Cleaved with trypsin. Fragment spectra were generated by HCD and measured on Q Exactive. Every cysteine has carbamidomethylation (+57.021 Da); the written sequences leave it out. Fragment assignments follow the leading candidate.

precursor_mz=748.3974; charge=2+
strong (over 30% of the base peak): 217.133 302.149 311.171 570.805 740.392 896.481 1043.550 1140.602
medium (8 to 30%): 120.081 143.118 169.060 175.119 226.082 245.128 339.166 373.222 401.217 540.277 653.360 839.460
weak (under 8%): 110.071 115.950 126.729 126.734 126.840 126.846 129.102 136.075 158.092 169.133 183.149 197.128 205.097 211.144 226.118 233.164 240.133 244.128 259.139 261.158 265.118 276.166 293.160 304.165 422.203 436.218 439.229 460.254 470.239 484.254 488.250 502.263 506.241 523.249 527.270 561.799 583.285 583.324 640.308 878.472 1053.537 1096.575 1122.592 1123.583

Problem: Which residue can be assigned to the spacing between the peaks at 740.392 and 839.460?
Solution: Measured gap 99.068 versus residue mass 99.068: a match to valine (V).

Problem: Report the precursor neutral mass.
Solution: 1494.780 Da, found by subtracting 1.00728 from the m/z and multiplying the difference by 2.

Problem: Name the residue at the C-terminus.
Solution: It is arginine (R).

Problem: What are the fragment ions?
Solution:
- 175.119: y1
- 276.166: y2
- 439.229: y3
- 540.277: y4
- 653.360: y5
- 740.392: y6
- 839.460: y7
- 896.481: y8
- 1043.550: y9
- 1140.602: y10
- 570.805: y10²⁺
- 259.139: y2-NH3
- 422.203: y3-NH3
- 523.249: y4-NH3
- 878.472: y8-H2O
- 1122.592: y10-H2O
- 1123.583: y10-NH3
- 561.799: y10-H2O²⁺
- 169.060: b2-NH3
- 226.082: b3-NH3
- 339.166: b4-NH3
- 436.218: b5-NH3
- 583.285: b6-NH3
- 640.308: b7-NH3
- 158.092: a2
- 183.149: int(IP-CO)
- 205.097: int(FG)
- 211.144: int(IP)
- 217.133: int(PF-CO)
- 226.118: int(GVS-H2O)
- 244.128: int(GVS)
- 245.128: int(PF)
- 265.118: int(TY)
- 302.149: int(PFG)
- 304.165: int(FGV)
- 401.217: int(PFGV)
- 488.250: int(PFGVS)
- 120.081: imm(F)
- 136.075: imm(Y)

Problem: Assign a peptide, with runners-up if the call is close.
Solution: ANGIPFGVSITYTR
Conf.: 0.98
Other possibilities: none in contention

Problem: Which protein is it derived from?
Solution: Fe-S oxidoreductase (COPRO5265_1239, B5Y9U8, Coprothermobacter proteolyticus), residues 238 to 251.

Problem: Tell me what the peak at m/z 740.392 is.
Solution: m/z 740.392 represents y6, namely the last 6 residues (SITYTR), charge 1+.

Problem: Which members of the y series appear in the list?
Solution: y1, y2, y3, y4, y5, y6, y7, y8, y9 and y10.

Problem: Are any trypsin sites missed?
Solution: No site was missed.